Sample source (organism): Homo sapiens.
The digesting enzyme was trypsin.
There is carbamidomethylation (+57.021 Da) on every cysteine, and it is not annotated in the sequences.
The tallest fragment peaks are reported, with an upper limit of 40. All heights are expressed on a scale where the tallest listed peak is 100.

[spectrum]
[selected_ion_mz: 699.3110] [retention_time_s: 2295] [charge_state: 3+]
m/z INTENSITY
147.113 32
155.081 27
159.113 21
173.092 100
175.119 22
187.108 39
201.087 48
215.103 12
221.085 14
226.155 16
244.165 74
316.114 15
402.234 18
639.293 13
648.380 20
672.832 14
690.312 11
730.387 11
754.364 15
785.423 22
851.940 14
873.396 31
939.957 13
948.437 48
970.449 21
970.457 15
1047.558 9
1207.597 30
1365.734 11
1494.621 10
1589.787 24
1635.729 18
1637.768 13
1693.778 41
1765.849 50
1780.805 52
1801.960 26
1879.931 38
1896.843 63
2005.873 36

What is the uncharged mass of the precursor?
Applying (m/z − 1.00728) × 3 yields 2094.911 Da.

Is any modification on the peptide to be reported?
Modifications to report: none.

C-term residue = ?
Lysine [K].

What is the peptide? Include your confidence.
AEDSGEYHCVYHFVSAPK
Probability correct: 99%

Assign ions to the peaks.
147.113 is y1 +K; 244.165 is y2 +P; 402.234 is y4 +SA; 648.380 is y6 +FV; 785.423 is y7 +H; 1047.558 is y9 +VY; 1207.597 is y10 +C; 672.832 is y11²⁺ +H; 754.364 is y12²⁺ +Y; 1693.778 is y14 +GE; 1780.805 is y15 +S; 948.437 is y16²⁺ +D; 201.087 is b2 +AE; 316.114 is b3 +D; 226.155 is y2-H2O; 173.092 is a2; 159.113 is int VS-CO; 187.108 is int VS

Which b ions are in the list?
b2 and b3.

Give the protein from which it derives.
Neuroplastin (NPTN, Q9Y639), residues 210 to 227.

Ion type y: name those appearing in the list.
y1, y2, y4, y6, y7, y9, y10, y11, y12, y14, y15 and y16.

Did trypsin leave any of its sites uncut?
Missed sites: 0.